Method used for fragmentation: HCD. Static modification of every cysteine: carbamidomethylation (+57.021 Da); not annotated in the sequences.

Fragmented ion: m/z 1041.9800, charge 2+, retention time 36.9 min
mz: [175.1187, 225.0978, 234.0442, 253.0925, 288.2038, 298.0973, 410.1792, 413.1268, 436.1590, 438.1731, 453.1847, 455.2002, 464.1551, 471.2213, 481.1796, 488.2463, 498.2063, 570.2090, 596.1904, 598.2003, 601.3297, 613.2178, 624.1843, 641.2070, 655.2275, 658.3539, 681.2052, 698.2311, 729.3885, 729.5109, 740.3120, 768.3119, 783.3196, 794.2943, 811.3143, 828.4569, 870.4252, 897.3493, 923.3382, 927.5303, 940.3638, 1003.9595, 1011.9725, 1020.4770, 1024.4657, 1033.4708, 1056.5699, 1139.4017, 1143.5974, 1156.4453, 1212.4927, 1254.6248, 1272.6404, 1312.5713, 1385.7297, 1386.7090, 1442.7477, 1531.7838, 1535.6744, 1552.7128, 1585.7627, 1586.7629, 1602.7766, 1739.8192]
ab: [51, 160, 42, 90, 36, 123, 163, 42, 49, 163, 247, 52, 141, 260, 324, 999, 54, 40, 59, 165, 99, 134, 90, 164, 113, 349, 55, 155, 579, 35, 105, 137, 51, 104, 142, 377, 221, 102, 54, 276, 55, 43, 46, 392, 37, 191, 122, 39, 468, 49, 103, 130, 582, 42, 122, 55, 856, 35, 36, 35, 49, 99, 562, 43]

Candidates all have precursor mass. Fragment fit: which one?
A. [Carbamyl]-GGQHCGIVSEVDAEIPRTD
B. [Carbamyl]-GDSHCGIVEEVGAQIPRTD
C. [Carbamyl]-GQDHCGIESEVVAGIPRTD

C, i.e. [Carbamyl]-GQDHCGIESEVVAGIPRTD. b and y ion matches: 2 for A, 3 for B and 20 for C.

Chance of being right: 0.99
Interpreted peaks: internal DH-CO at 225.10 | internal DH at 253.09 | internal HC at 298.10 | internal DHC at 413.13 | a4 at 453.18 | b4-NH3 at 464.16 | y4-NH3 at 471.22 | b4 at 481.18 | y4 at 488.25 | b10-NH3^2 at 570.21 | y5 at 601.33 | a5 at 613.22 | b5-NH3 at 624.18 | b5 at 641.21 | y6 at 658.35 | b6-NH3 at 681.21 | b6 at 698.23 | y7 at 729.39 | a7 at 783.32 | b7-NH3 at 794.29 | b7 at 811.31 | y8 at 828.46 | y16^2 at 870.43 | b8-NH3 at 923.34 | y9 at 927.53 | b8 at 940.36 | parent-NH3^2 at 1033.47 | y10 at 1056.57 | b10-NH3 at 1139.40 | y11 at 1143.60 | b10 at 1156.45 | y12-H2O at 1254.62 | y12 at 1272.64 | y13 at 1385.73 | y14 at 1442.75 | y15-NH3 at 1585.76 | y15 at 1602.78 | y16 at 1739.82